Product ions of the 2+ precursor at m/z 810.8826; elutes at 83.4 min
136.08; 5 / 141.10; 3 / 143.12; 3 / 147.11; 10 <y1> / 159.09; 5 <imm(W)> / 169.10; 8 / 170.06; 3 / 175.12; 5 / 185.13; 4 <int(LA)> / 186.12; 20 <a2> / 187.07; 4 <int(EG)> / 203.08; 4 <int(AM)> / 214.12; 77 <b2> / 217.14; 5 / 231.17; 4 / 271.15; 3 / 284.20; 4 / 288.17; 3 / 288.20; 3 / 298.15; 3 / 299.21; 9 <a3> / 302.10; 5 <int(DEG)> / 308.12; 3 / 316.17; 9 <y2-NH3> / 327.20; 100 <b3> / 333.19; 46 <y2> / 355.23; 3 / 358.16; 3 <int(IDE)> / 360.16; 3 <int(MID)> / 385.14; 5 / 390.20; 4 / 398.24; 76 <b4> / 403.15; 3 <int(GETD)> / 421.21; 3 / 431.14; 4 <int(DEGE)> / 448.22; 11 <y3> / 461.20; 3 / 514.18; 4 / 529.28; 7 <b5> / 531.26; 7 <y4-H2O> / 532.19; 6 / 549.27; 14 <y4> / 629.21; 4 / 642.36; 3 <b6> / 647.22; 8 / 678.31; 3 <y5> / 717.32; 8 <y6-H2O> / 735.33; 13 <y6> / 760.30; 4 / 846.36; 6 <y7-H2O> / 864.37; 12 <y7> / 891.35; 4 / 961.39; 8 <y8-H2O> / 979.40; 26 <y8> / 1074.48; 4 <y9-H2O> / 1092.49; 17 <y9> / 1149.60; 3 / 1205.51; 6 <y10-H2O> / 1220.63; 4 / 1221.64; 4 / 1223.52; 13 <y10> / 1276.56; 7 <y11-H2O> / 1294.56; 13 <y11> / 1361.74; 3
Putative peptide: (carb)-GILAMIDEGETDWK - 0.99
Modified residues: carbamylation on the N-terminus
Monoisotopic mass: 1619.7501 Da
Precursor mass error: +0.3 ppm
Precursor neutral mass: 1619.751 Da
Stretches of unproven order: G1-I2

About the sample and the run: Organism of origin: Homo sapiens. The fragments were produced by HCD.